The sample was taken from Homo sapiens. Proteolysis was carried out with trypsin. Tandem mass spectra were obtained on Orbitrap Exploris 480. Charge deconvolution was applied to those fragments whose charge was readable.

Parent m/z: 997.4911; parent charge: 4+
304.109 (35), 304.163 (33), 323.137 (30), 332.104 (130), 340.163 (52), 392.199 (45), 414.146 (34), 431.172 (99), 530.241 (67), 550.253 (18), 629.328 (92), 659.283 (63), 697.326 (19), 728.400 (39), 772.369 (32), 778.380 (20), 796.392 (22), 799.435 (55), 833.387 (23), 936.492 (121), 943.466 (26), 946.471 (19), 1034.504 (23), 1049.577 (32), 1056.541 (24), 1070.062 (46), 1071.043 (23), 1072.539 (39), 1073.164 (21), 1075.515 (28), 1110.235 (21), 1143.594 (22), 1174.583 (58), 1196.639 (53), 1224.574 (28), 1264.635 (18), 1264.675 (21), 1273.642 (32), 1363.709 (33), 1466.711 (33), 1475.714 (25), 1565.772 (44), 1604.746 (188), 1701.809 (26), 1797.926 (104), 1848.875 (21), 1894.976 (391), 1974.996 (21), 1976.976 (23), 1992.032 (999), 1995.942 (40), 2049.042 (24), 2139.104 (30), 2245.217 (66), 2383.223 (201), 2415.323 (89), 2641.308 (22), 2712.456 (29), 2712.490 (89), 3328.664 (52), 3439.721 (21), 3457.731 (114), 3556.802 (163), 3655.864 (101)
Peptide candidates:
- [Carbamidomethyl]-NC[Carbamidomethyl]VVELNFGQKEEPFFPPPEEFVFIHAVPVEER (prob. 0.90)
Chemical formula: C185H268N44O53S; Monoisotopic mass: 3985.9349 Da; Bond coverage: 20 of 32; Taxon: Homo sapiens; Precursor neutral mass: 3985.935 Da; Stretches of unproven order: N1-C2, N7-K11, P19-V23, P29-E31, E32-R33
Ion assignments:
y17 1992.032
y16 1894.976
y20 2383.223
b13 1604.746
y30 3556.802
b2 332.104
y8 936.492
y29 3457.731
y15 1797.926
y31 3655.864
b3 431.172
y5 629.328
b4 530.241
b5 659.283
y7 799.435
y10 1196.639
y28 3328.664
y18 2+ 1070.062
internal PFF 392.199
b16 1995.942
y6 728.400
y27 3+ 1072.539
a2 304.109
b3-NH3 414.146
y2 304.163
b6 772.369
y9 1049.577
y18 2139.104
b14 1701.809
b12 1475.714
y19 2+ 1143.594
y22 2641.308
y29-H2O 3439.721
b15 1848.875
y28 3+ 1110.235
y17-NH3 1974.996
internal PPPEEF 697.326
internal PPPEE 550.253